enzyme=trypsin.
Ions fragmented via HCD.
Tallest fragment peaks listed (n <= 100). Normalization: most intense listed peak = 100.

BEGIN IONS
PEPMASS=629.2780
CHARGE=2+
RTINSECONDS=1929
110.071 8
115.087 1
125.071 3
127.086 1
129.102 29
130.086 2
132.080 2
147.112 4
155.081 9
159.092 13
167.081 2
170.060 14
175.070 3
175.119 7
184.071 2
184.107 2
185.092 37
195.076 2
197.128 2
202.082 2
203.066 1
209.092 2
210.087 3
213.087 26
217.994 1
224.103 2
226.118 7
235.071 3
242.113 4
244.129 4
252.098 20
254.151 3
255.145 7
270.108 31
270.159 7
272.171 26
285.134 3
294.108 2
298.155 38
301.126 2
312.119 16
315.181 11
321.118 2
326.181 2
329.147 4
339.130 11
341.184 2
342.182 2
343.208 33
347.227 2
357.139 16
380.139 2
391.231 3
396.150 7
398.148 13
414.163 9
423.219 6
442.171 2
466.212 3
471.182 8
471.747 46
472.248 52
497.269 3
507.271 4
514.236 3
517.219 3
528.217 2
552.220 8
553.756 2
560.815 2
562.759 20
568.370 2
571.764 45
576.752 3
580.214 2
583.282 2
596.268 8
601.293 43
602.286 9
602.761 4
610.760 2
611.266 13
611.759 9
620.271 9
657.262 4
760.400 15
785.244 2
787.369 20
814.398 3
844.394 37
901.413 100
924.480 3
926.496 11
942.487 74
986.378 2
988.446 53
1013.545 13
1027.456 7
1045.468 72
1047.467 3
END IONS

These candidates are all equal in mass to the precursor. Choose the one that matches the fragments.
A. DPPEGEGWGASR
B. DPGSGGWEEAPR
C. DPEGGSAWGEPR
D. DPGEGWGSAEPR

It's B: DPGSGGWEEAPR.

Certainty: confident
Fragment assignments:
m/z 127.086: int(PG-CO)
m/z 155.081: int(PG)
m/z 159.092: W immonium
m/z 175.119: y1
m/z 184.071: int(GSG-H2O)
m/z 185.092: a2
m/z 195.076: b2-H2O
m/z 202.082: int(GSG)
m/z 213.087: b2
m/z 242.113: a3
m/z 252.098: b3-H2O
m/z 255.145: y2-NH3
m/z 270.108: b3
m/z 272.171: y2
m/z 326.181: y3-NH3
m/z 329.147: a4
m/z 339.130: b4-H2O
m/z 343.208: y3
m/z 357.139: b4
m/z 396.150: b5-H2O
m/z 414.163: b5
m/z 471.182: b6
m/z 472.248: y4
m/z 514.236: y10-H2O²⁺
m/z 562.759: y11-H2O²⁺
m/z 571.764: y11²⁺
m/z 583.282: y5-H2O
m/z 601.293: y5
m/z 620.271: precursor-H2O²⁺
m/z 657.262: b7
m/z 787.369: y6
m/z 844.394: y7
m/z 901.413: y8
m/z 986.378: b10
m/z 988.446: y9
m/z 1027.456: y10-H2O
m/z 1045.468: y10